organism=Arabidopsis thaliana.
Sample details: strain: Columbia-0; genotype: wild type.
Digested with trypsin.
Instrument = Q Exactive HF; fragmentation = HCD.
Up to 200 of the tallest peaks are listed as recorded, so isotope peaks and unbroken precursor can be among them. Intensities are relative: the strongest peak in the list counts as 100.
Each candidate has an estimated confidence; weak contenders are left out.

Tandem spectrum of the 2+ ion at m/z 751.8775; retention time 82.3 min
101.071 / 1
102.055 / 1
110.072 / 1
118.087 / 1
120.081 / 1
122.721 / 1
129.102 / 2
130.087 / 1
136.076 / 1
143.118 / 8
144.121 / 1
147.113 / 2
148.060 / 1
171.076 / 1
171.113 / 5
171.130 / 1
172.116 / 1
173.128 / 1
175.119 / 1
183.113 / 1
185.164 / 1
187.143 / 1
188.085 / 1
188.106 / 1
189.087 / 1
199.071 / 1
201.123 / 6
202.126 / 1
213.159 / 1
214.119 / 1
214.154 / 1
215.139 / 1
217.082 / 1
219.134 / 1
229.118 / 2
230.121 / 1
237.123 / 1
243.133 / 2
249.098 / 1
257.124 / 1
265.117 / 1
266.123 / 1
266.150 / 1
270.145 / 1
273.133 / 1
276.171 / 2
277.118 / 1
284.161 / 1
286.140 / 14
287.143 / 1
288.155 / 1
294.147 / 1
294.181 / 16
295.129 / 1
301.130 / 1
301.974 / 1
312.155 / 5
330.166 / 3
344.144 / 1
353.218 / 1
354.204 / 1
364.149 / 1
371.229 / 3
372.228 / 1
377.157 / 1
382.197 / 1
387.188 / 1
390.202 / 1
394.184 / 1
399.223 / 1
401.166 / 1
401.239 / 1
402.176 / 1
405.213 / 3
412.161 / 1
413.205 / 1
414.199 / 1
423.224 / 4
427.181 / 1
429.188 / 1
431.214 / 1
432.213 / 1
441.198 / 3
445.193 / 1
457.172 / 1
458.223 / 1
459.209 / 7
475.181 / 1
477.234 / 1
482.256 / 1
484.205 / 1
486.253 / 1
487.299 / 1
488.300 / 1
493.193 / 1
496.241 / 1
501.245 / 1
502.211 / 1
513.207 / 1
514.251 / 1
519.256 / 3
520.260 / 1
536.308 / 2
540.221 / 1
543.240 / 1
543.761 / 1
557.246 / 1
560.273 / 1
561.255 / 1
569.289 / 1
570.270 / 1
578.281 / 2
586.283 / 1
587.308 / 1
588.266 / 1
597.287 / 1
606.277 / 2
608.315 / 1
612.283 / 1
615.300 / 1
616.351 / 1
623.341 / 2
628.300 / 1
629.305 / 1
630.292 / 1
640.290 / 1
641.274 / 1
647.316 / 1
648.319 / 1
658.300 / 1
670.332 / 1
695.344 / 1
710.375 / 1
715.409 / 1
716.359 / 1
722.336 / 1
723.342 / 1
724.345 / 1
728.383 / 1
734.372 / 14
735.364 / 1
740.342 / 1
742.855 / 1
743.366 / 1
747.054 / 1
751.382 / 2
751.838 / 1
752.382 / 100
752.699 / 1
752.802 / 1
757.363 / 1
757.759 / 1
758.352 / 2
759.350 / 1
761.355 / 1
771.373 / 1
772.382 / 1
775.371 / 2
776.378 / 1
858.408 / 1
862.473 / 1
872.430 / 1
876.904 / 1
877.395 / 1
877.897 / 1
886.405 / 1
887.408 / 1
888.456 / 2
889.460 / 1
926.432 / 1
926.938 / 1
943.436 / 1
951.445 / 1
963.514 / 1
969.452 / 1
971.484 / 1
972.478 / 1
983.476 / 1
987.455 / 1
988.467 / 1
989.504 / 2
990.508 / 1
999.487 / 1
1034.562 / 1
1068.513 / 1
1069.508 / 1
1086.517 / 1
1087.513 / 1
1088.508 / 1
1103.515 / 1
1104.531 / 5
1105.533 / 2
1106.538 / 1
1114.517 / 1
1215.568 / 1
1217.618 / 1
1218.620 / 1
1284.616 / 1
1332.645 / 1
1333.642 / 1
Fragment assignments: 118.087 y1; 219.134 y2; 382.197 y3; 519.256 y4; 647.316 y5; 775.371 y6; 888.456 y7; 989.504 y8; 1104.531 y9; 1217.618 y10; 1332.645 y11; 171.113 b2; 286.140 b3; 399.223 b4; 514.251 b5; 615.300 b6; 728.383 b7; 1284.616 b11; 201.123 y2-18; 501.245 y4-18; 629.305 y5-18; 630.292 y5-17; 757.363 y6-18; 758.352 y6-17; 486.253 y8-18^2+; 1086.517 y9-18; 543.761 y9-18^2+; 496.241 b5-18; 597.287 b6-18; 710.375 b7-18; 143.118 a2; 371.229 a4; 587.308 a6; 743.366 parent-17^2+; 312.155 internal IDT-18; 330.166 internal IDT; 344.144 internal DID; 394.184 internal QQH; 402.176 internal HYT; 429.188 internal QHY; 445.193 internal DIDT; 458.223 internal DTIQ; 557.246 internal QQHY; 101.071 immonium Q; 110.072 immonium H; 136.076 immonium Y; 144.121 a2 M+1; 172.116 b2 M+1; 202.126 y2-18 M+1; 287.143 b3 M+1; 372.228 a4 M+1; 520.260 y4 M+1; 648.319 y5 M+1; 759.350 y6-17 M+1; 776.378 y6 M+1; 889.460 y7 M+1; 990.508 y8 M+1; 1087.513 y9-18 M+1; 1088.508 y9-18 M+2; 1105.533 y9 M+1; 1106.538 y9 M+2; 1218.620 y10 M+1; 1333.642 y11 M+1
Matches:
- GLDIDTIQQHYTV: 99%
Modified residues: none; Chemical formula: C66H103N17O23; Monoisotopic mass: 1501.7413 Da
Likely interfering peptide: TSVLVSEEDEEATFVEPSKR, 3+, precursor 751.37. Ions: 175.119 y1; 189.087 b2; 288.155 b3; 401.239 b4; 487.299 y4; 715.409 y6; 862.473 y7; 1034.562 y9